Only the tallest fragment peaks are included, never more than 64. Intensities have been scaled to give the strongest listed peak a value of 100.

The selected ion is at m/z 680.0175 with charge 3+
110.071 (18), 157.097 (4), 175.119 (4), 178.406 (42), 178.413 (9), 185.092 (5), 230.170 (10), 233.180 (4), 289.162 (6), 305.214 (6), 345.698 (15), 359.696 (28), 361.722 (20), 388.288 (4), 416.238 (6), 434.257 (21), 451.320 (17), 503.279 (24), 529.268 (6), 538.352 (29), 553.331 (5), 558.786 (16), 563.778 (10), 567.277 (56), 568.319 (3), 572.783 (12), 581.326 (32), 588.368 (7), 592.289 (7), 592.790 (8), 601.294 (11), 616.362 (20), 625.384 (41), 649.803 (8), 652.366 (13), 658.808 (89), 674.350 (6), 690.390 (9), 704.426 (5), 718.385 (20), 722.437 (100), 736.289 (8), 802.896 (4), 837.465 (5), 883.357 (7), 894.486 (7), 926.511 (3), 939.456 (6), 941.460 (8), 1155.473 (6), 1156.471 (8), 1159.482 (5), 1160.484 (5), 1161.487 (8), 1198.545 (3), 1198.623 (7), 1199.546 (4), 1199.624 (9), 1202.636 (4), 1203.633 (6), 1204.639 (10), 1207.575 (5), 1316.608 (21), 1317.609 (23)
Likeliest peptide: [TMTpro]-EFHLN[Ammonia-loss]ESGDPSSK[TMTpro]
Match confidence: moderate, 75%
Alternatives: something unlisted (very weak, 25%)
Neutral mass: 2037.031 Da
Ions assigned:
110.071 18 H immonium
157.097 4 PS-CO internal
175.119 4 unassigned
178.406 42 unassigned
178.413 9 unassigned
185.092 5 PS internal
230.170 10 unassigned
233.180 4 unassigned
289.162 6 unassigned
305.214 6 tag ion
345.698 15 unassigned
359.696 28 b3++
361.722 20 y4++
388.288 4 unassigned
416.238 6 b4++
434.257 21 b1
451.320 17 y1
503.279 24 unassigned
529.268 6 b6++
538.352 29 y2
553.331 5 a2
558.786 16 unassigned
563.778 10 b7-H2O++
567.277 56 unassigned
568.319 3 unassigned
572.783 12 b7++
581.326 32 b2
588.368 7 unassigned
592.289 7 b8-H2O++
592.790 8 b8-H2O++ iso1
601.294 11 b8++
616.362 20 unassigned
625.384 41 y3
649.803 8 b9-H2O++
652.366 13 unassigned
658.808 89 b9++
674.350 6 unassigned
690.390 9 a3
704.426 5 y4-H2O
718.385 20 b3
722.437 100 y4
736.289 8 unassigned
802.896 4 y12++
837.465 5 y5
883.357 7 unassigned
894.486 7 y6
926.511 3 unassigned
939.456 6 unassigned
941.460 8 unassigned
1155.473 6 unassigned
1156.471 8 unassigned
1159.482 5 unassigned
1160.484 5 unassigned
1161.487 8 unassigned
1198.545 3 unassigned
1198.623 7 unassigned
1199.546 4 unassigned
1199.624 9 unassigned
1202.636 4 unassigned
1203.633 6 unassigned
1204.639 10 unassigned
1207.575 5 y9
1316.608 21 b9
1317.609 23 b9 iso1

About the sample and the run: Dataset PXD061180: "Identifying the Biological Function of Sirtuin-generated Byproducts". The origin of the sample is Homo sapiens. Experimental condition: strain: HCT116; material: cell lysate; extract: soluble fraction after 48-58 °C heat gradient; multiplexed treatments: water control, O-acetyl-ADP-ribose, ADP-ribose, nicotinamide, NAD, AMP (1 mM each). Digestion was done with trypsin. Instrument used: Orbitrap Fusion Lumos. Fragmentation used: HCD.